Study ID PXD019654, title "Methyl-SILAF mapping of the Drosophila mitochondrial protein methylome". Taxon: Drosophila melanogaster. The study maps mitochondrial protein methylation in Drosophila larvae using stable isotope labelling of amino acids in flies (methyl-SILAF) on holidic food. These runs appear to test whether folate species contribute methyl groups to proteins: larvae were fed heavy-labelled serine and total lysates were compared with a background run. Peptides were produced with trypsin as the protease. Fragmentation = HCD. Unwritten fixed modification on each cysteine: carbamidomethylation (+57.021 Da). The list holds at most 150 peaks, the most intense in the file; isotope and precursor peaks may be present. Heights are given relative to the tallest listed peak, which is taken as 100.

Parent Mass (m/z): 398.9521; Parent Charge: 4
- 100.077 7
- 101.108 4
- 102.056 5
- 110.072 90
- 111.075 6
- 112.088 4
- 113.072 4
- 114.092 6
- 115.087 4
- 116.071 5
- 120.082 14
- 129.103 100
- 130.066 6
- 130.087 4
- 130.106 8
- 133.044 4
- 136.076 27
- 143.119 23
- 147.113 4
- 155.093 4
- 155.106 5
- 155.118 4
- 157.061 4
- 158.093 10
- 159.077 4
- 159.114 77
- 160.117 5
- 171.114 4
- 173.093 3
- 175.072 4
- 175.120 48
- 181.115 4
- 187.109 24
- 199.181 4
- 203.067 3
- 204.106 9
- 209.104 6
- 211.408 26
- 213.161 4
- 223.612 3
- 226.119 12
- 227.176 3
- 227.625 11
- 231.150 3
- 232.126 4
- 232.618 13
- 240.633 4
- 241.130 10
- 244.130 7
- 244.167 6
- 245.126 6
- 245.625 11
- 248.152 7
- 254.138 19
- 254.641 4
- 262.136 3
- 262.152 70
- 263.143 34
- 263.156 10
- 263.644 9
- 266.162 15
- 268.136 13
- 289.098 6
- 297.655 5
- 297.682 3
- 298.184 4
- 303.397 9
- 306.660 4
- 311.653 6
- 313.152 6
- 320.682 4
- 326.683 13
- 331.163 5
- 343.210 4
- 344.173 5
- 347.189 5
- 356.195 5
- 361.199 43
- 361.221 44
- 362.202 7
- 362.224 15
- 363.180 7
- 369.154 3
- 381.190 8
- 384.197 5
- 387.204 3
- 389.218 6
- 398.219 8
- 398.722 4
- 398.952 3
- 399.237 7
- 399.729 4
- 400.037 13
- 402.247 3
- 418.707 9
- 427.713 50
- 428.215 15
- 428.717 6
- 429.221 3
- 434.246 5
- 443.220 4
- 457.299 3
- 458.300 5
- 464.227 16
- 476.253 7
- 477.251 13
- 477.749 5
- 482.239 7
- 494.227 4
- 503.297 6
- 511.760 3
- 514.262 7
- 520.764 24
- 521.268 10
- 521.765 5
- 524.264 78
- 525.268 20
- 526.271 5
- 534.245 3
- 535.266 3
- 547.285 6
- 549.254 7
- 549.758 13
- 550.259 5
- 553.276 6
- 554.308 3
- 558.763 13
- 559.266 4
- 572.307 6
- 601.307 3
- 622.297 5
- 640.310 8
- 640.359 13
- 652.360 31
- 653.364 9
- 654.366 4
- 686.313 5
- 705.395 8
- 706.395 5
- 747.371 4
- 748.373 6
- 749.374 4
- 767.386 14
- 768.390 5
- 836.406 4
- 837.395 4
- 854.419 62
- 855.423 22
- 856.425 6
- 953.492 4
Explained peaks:
imm. K: 101.11
imm. H: 110.07
imm. H M+1: 111.08
imm. R-NH3: 112.09
imm. Y: 136.08
y1-NH3+: 158.09
internal AS: 159.08
internal SV-CO: 159.11
internal SV-CO M+1: 160.12
internal TA: 173.09
internal SD-CO: 175.07
y1+: 175.12
internal SV: 187.11
internal SD: 203.07
b4-H2O++: 232.62
internal KD: 244.13
b2-H2O+: 248.15
b2+: 266.16
b5-H2O++: 268.14
b6-H2O++: 311.65
internal SDK-H2O: 313.15
y4++: 326.68
internal SDK: 331.16
y2-NH3+: 344.17
y2+: 361.20
y2+ M+1: 362.20
b3-H2O+: 363.18
b3+: 381.19
y5++: 384.20
parent++++: 398.95
y6-H2O++: 418.71
y6++: 427.71
y6++ M+1: 428.22
y6++ M+2: 428.72
y6++ M+3: 429.22
y11+++: 443.22
b4-H2O+: 464.23
y7++: 477.25
y7++ M+1: 477.75
b4+: 482.24
internal SDKY: 494.23
y8-H2O++: 511.76
y8++: 520.76
y8++ M+1: 521.27
y8++ M+2: 521.77
y3+: 524.26
y3+ M+1: 525.27
y3+ M+2: 526.27
b10++: 535.27
b5+: 553.28
b6-H2O+: 622.30
b6+: 640.31
y4+: 652.36
y4+ M+1: 653.36
y4+ M+2: 654.37
y5+: 767.39
y5+ M+1: 768.39
y6-H2O+: 836.41
y6-NH3+: 837.40
y6+: 854.42
y6+ M+1: 855.42
y6+ M+2: 856.43
y7+: 953.49
Call: HKDTASVSDKYWR [99%]
Formula: C70H105N21O22; Precursor mass error: +3.1 ppm; Bond coverage: 11 of 12; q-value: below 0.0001; From protein: MICOS complex subunit Mic60 (Mitofilin, P91928); Location: 342-354; Species: Drosophila melanogaster; Precursor neutral mass: 1591.779 Da; Order not shown by the fragments: H1-K2
Another precursor seems to contribute: KFEAAEAHSSGLVSR, 4+, precursor 397.96. Ions: y2+ 262.15, y3+ 361.22, b4+ 476.25, y7+ 705.40, b7+ 747.37